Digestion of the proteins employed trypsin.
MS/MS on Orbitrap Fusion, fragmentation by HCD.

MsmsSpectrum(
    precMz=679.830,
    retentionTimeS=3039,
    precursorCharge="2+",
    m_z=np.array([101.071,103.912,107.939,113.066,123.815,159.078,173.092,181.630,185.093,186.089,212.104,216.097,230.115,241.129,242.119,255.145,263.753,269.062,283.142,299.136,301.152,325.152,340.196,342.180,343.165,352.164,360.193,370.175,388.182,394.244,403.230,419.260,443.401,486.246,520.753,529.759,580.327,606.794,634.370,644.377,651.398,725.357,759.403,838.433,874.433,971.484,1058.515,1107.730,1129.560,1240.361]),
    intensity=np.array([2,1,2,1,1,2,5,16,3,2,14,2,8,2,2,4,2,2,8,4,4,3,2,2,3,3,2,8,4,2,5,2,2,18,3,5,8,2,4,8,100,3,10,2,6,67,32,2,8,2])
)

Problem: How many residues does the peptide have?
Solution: 13 amino acid residues.

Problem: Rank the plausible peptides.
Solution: GATASPDDQLRID
Confidence: confident
Close rivals: none found

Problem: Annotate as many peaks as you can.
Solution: a2 at 101.071 | AS internal at 159.078 | AT internal at 173.092 | SP internal at 185.093 | b3-H2O at 212.104 | b3 at 230.115 | b4-H2O at 283.142 | b4 at 301.152 | b5-H2O at 370.175 | b5 at 388.182 | y3 at 403.230 | y8++ at 486.246 | y9-H2O++ at 520.753 | y9++ at 529.759 | y11-H2O++ at 606.794 | y5 at 644.377 | PDDQLR internal at 725.357 | y6 at 759.403 | y7 at 874.433 | y8 at 971.484 | y9 at 1058.515 | y10 at 1129.560

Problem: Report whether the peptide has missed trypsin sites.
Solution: 1, namely after R11.

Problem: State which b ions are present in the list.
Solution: b3, b4 and b5.

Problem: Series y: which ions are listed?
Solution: y3, y5, y6, y7, y8, y9 and y10.

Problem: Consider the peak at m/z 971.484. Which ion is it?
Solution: The peak at m/z 971.484 is the ion y8, which here means the last 8 residues (PDDQLRID), charge 1+.